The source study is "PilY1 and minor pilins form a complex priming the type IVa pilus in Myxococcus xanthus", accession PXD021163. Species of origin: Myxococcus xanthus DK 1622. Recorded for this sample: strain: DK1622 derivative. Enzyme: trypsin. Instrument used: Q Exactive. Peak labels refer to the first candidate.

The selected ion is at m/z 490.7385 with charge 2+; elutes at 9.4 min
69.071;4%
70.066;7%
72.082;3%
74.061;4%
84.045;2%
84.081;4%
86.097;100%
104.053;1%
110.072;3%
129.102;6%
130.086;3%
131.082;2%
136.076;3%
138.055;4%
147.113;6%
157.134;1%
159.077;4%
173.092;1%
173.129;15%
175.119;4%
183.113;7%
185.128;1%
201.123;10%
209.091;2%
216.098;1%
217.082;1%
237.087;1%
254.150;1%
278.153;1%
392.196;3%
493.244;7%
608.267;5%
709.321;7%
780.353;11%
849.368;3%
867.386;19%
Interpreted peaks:
immonium T: 74.061
immonium K-NH3: 84.081
immonium L/I: 86.097
immonium M: 104.053
y1-H2O: 129.102
y1-NH3: 130.086
int. SA-CO: 131.082
y1: 147.113
int. SA: 159.077
int. AT: 173.092
a2: 173.129
b2-H2O: 183.113
b2: 201.123
int. TN: 216.098
int. TD: 217.082
b3-H2O: 254.150
y2: 278.153
y3: 392.196
y4: 493.244
y5: 608.267
y6: 709.321
y7: 780.353
y8-H2O: 849.368
y8: 867.386
Ranking:
1. ISATDTNMK, probability 99%
Monoisotopic mass: 979.4644 Da
Share of listed intensity explained: 86%
Cleavages seen: 8 of 8
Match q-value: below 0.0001
Taxon: Myxococcus xanthus
Precursor neutral mass: 979.462 Da